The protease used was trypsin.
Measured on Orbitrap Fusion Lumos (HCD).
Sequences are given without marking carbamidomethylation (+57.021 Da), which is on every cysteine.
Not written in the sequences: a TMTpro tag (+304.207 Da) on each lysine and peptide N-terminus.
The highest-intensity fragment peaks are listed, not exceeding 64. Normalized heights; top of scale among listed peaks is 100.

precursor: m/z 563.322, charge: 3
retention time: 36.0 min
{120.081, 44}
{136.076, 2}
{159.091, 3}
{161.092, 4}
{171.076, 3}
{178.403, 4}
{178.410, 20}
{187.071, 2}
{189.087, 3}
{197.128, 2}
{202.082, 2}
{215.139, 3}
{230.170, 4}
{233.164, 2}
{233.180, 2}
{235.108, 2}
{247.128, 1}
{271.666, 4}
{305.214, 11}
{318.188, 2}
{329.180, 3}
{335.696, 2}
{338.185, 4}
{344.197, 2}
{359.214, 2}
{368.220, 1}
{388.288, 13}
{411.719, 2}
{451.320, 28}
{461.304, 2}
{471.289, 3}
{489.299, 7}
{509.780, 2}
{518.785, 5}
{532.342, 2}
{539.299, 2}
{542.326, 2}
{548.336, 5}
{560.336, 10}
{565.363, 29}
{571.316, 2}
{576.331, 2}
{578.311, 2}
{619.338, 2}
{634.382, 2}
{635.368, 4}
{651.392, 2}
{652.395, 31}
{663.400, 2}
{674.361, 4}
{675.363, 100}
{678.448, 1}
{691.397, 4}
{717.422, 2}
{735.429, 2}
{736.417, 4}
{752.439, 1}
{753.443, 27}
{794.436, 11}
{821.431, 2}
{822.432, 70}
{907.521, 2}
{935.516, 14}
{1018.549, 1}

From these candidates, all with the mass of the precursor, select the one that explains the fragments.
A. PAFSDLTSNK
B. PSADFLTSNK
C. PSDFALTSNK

Candidate B.

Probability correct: 0.99
Ion assignments: 120.081 immonium F; 161.092 internal-TS-CO; 171.076 internal-TS-H2O; 187.071 internal-AD; 189.087 internal-TS; 197.128 internal-LT-H2O; 202.082 internal-SN; 215.139 internal-LT; 305.214 cleaved tag; 318.188 y_3-NH3^2; 368.220 y_4-H2O^2; 451.320 y_1; 461.304 a_2; 471.289 b_2-H2O; 489.299 b_2; 532.342 a_3; 542.326 b_3-H2O; 548.336 y_2-NH3; 560.336 b_3; 565.363 y_2; 634.382 y_3-H2O; 635.368 y_3-NH3; 652.395 y_3; 675.363 b_4; 735.429 y_4-H2O; 736.417 y_4-NH3; 753.443 y_4; 794.436 a_5; 822.432 b_5; 907.521 a_6; 935.516 b_6; 1018.549 b_7-H2O